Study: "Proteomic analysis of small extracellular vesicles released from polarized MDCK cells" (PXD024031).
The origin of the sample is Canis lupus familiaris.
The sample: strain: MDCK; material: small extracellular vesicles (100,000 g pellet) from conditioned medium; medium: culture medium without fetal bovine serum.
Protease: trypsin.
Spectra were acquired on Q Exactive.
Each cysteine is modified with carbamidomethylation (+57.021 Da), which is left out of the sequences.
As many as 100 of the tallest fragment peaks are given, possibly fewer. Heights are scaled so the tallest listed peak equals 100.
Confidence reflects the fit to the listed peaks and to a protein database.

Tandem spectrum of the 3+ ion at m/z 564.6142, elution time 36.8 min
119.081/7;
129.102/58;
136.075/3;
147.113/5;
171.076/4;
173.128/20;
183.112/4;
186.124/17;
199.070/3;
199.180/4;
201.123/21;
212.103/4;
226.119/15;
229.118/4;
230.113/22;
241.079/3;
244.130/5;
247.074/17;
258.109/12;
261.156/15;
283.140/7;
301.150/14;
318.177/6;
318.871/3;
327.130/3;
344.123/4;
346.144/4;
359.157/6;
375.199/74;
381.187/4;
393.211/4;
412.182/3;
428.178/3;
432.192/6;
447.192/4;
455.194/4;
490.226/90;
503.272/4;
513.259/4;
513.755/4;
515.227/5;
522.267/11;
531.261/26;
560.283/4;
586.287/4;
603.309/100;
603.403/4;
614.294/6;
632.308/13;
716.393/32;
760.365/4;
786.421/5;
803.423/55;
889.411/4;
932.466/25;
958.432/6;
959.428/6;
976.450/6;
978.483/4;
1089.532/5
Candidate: GKDMVTQESLLDGGNK (very strong, 99%)
Mods: none
Intensity explained: 87%
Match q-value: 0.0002
Peak labels: y1 +K at 147.113; y2 +N at 261.156; y3 +G at 318.177; y4 +G at 375.199; y5 +D at 490.226; y6 +L at 603.309; y7 +L at 716.393; y8 +S at 803.423; y9 +E at 932.466; b2 +GK at 186.124; b3 +D at 301.150; b4 +M at 432.192; b5 +V at 531.261; b6 +T at 632.308; b7 +Q at 760.365; b8 +E at 889.411; b9 +S at 976.450; b10 +L at 1089.532; y1-H2O at 129.102; y2-NH3 at 244.130; y6-NH3 at 586.287; y8-H2O++ at 393.211; b3-H2O at 283.140; b6-H2O at 614.294; b9-H2O at 958.432; internal VT-CO at 173.128; internal VT-H2O at 183.112; internal VT at 201.123; internal TQ-H2O at 212.103; internal LD at 229.118; internal TQ at 230.113; internal DM at 247.074; internal QE at 258.109; internal DGGN at 344.123; internal DMV at 346.144; internal TQE at 359.157; internal DMVT at 447.192; b9-H2O M+1 at 959.428